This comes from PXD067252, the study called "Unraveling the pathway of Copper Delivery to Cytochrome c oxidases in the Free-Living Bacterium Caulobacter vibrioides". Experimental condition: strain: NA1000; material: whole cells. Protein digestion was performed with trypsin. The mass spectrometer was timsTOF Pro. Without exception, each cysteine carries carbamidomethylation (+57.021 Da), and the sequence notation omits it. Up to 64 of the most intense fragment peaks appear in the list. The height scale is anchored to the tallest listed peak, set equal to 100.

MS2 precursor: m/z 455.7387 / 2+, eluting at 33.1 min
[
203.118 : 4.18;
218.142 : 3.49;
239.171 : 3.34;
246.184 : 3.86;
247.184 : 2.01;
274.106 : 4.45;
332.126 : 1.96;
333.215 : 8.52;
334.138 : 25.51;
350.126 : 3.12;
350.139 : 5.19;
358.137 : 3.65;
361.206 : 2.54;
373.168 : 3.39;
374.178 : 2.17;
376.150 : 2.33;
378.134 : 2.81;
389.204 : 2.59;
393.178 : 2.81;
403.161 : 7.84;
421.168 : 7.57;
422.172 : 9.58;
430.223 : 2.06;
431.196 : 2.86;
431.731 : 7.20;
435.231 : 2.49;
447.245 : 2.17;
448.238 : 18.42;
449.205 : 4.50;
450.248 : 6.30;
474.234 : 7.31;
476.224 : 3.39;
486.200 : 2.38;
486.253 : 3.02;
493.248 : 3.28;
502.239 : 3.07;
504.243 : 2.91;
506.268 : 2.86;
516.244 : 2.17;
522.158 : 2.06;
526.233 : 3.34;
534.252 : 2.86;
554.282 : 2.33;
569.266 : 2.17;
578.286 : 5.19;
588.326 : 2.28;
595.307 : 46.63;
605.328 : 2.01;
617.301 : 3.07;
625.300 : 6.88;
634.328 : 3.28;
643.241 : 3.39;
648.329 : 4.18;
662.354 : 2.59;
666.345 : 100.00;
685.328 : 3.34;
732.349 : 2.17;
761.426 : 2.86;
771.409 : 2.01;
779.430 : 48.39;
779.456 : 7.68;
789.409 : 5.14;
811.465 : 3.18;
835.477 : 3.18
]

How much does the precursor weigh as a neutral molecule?
Neutral mass = 2 × (m/z − 1.00728) = 909.463 Da.

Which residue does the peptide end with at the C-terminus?
That is lysine (K).

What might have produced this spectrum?
MLAFDSVK
Estimated probability: 0.99
Close rivals: nothing close

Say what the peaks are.
666.35 → y6
779.43 → y7
595.31 → y5
334.14 → internal AFD
448.24 → y4
333.22 → y3
421.17 → internal AFDS
578.29 → y5-NH3
449.21 → internal FDSV
648.33 → y6-H2O
246.18 → y2
761.43 → y7-H2O
430.22 → y4-H2O

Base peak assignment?
The peak at m/z 666.345 belongs to y6, i.e. the last 6 residues (AFDSVK), charge 1+.

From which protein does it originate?
Tyrosine--tRNA ligase (tyrS, B8GWL9), residues 156 to 163.

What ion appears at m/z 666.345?
m/z 666.345 is identified as y6, representing the last 6 residues (AFDSVK), charge 1+.

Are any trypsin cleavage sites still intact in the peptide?
Missed sites: 0.